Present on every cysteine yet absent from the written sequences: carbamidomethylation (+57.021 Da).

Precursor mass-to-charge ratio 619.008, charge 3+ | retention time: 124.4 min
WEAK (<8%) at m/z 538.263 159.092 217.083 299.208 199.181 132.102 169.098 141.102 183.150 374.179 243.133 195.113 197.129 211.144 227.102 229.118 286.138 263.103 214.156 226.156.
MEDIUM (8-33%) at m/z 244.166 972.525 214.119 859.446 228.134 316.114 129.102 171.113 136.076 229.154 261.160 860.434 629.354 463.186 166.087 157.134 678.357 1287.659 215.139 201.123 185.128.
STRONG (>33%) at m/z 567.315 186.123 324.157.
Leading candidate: IGGVQLDTVLTEGLHFR (prob. 90%)
Formula: C83H135N23O25 | Monoisotopic mass: 1853.9999 Da | Cleavages seen: 6 of 16 | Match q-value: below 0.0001 | Observed mass: 1854.002 Da | Residues whose order the peaks leave open: I1-G2, V4-L6, D7-V9, T11-E12, G13-R17
Peak assignments:
b2	171.113
b3	228.134
y5	629.354
y7	859.446
y8	972.525
y11	1287.659

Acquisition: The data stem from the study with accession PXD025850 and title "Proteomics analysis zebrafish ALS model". Sample species: Danio rerio. The sample: material: whole larvae; time: 6 days post fertilization. The protease used was trypsin. Analysis was carried out on Q Exactive.